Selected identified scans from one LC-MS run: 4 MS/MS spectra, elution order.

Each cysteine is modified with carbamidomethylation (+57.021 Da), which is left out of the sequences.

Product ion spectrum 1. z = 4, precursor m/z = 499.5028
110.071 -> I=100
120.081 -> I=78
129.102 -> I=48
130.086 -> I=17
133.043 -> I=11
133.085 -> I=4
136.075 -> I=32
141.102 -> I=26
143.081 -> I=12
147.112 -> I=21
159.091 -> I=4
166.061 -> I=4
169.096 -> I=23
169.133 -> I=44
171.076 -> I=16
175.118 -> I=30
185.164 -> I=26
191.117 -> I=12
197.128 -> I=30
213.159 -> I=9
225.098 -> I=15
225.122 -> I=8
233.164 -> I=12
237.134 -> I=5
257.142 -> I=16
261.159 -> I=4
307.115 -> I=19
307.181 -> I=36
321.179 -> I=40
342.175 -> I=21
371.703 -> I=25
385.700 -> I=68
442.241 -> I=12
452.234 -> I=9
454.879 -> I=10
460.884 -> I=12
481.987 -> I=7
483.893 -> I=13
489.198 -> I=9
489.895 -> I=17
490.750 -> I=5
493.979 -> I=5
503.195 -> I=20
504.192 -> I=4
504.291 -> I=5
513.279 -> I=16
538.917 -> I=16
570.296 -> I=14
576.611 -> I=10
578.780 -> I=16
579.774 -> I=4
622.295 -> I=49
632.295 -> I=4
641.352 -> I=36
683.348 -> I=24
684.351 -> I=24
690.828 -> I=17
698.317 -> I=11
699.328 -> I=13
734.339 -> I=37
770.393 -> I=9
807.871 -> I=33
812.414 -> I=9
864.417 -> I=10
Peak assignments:
110.071 → imm(H)
120.081 → imm(F)
133.043 → imm(C(cam))
136.075 → imm(Y)
141.102 → a2
169.096 → b2
175.118 → y1
460.884 → y12 3+
489.895 → y13 3+
538.917 → y14 3+
576.611 → y15 3+
578.780 → y10 2+
622.295 → y11 2+
632.295 → y5-NH3
690.828 → y12 2+
734.339 → y13 2+
807.871 → y14 2+
864.417 → y15 2+
Proposed peptides:
* APVIFSHSSAYSVCASRR: 90%
Mods: only the fixed ones; Monoisotopic mass: 1993.9792 Da; Explained intensity: 40%; Residues the ladder does not order: A1-P2, S9-R17

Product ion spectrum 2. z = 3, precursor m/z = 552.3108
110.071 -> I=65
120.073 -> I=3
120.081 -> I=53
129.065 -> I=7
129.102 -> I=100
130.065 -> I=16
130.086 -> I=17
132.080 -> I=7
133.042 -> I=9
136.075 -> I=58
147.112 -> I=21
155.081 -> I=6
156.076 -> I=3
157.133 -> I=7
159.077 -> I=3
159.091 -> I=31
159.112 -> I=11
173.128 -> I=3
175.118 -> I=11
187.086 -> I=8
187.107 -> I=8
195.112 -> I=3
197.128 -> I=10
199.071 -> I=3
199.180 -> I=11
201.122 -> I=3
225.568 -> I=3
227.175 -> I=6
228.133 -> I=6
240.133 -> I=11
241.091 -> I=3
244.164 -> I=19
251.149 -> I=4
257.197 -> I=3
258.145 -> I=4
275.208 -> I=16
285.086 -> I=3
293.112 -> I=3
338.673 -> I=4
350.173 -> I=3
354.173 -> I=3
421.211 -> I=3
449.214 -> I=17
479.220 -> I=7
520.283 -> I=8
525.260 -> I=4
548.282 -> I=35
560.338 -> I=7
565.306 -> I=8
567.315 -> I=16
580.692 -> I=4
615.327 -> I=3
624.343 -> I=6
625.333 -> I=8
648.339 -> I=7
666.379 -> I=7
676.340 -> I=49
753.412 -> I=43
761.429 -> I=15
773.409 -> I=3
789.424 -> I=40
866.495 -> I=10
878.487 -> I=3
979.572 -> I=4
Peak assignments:
129.102 → y1-H2O
130.086 → y1-NH3
136.075 → imm(Y)
147.112 → y1
257.197 → y2-H2O
275.208 → y2
338.673 → b5 2+
350.173 → internal SVY
449.214 → b3
520.283 → a4
548.282 → b4
567.315 → y4
666.379 → y5
676.340 → b5
753.412 → y6
761.429 → a6
789.424 → b6
866.495 → y7
979.572 → y8
Proposed peptides:
* REYVQLISVYEKK: 99%
Mods: none; Monoisotopic mass: 1653.9090 Da; Explained intensity: 53%; Residues the ladder does not order: R1-Y3, Y10-E11

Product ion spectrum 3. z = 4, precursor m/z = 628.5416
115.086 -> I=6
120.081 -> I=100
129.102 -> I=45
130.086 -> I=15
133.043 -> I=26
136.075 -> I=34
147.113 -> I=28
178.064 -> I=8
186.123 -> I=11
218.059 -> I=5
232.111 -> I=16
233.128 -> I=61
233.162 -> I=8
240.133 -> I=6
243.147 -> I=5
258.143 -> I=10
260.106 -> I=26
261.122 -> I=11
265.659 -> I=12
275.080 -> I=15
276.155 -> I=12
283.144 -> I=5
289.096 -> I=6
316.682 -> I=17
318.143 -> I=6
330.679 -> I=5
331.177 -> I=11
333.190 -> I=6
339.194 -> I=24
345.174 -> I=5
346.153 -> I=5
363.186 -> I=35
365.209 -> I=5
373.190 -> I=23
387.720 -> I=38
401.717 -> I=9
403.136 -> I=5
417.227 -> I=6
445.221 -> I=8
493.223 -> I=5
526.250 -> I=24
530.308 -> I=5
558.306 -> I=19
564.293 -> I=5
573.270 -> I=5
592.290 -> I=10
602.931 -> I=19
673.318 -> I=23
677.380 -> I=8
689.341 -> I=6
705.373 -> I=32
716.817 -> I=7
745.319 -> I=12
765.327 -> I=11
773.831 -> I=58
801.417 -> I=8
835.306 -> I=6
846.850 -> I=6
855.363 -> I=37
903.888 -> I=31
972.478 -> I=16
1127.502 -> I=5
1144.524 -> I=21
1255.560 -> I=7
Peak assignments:
120.081 → imm(F)
129.102 → y1-H2O
130.086 → y1-NH3
133.043 → imm(C(cam))
136.075 → imm(Y)
147.113 → y1
186.123 → b2
218.059 → internal GC
232.111 → internal CV-CO
233.128 → internal PY-CO
258.143 → y2-H2O
260.106 → internal CV
261.122 → internal PY
275.080 → internal GGC
276.155 → y2
289.096 → internal CQ
318.143 → internal PYG
345.174 → y3-H2O
346.153 → b3
363.186 → y3
373.190 → internal CVL
401.717 → b7 2+
403.136 → internal GGCQ
417.227 → a4
445.221 → b4
526.250 → y4
530.308 → a5
558.306 → b5
602.931 → y16 3+
673.318 → y5
677.380 → a6
705.373 → b6
716.817 → y12 2+
745.319 → y13 2+
773.831 → y14 2+
801.417 → y6
855.363 → y15 2+
903.888 → y16 2+
972.478 → y8
1127.502 → y10-NH3
1144.524 → y10
1255.560 → y11-NH3
Proposed peptides:
* GKCVLFPYGGCQGN(deam)GNKFYSEK: 98%
Mods: deamidation on N14; Monoisotopic mass: 2510.1359 Da; Explained intensity: 80%; Residues the ladder does not order: G1-K2, C11-Q12, G13-N14, G15-N16

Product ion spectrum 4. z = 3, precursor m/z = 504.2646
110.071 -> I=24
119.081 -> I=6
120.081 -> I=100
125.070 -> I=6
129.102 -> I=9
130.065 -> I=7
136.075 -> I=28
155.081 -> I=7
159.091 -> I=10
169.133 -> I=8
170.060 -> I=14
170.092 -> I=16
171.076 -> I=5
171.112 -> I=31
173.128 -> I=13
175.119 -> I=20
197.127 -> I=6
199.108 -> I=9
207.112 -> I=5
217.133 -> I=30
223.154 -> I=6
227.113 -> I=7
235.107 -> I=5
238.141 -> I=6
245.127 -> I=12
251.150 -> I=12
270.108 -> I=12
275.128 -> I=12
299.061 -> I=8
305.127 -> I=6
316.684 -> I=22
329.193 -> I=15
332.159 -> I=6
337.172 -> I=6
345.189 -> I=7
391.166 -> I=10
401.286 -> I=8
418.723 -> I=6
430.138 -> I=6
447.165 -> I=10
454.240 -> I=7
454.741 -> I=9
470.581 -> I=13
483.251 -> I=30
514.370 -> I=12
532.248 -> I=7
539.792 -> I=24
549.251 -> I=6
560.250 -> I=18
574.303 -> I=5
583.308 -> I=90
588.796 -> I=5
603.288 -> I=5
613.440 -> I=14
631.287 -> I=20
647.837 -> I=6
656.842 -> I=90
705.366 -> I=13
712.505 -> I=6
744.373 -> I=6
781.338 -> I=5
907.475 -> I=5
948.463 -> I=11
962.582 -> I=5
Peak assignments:
120.081 → imm(F)
155.081 → internal PG
171.112 → a2
175.119 → y1
199.108 → b2
207.112 → internal FS-CO
217.133 → internal PF-CO
235.107 → internal FS
245.127 → internal PF
316.684 → y5 2+
329.193 → y3
332.159 → internal PFS
454.741 → y7 2+
470.581 → y12 3+
483.251 → y8 2+
539.792 → y9 2+
574.303 → y10-H2O 2+
583.308 → y10 2+
647.837 → y11-H2O 2+
656.842 → y11 2+
705.366 → y12 2+
744.373 → y6-NH3
948.463 → y8-NH3
Proposed peptides:
* TPFSLGFEFRPGR: 99%
Mods: none; Monoisotopic mass: 1509.7728 Da; Explained intensity: 59%; Residues the ladder does not order: F7-E8, F9-R10, P11-G12

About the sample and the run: The sample is from Homo sapiens. The sample: material: urine; clinical group: healthy; extract: protein fraction (ultrafiltration retentate, digested); fraction: fraction 7-9; method: LC-MS/MS, Q Exactive. The fragments were produced by HCD.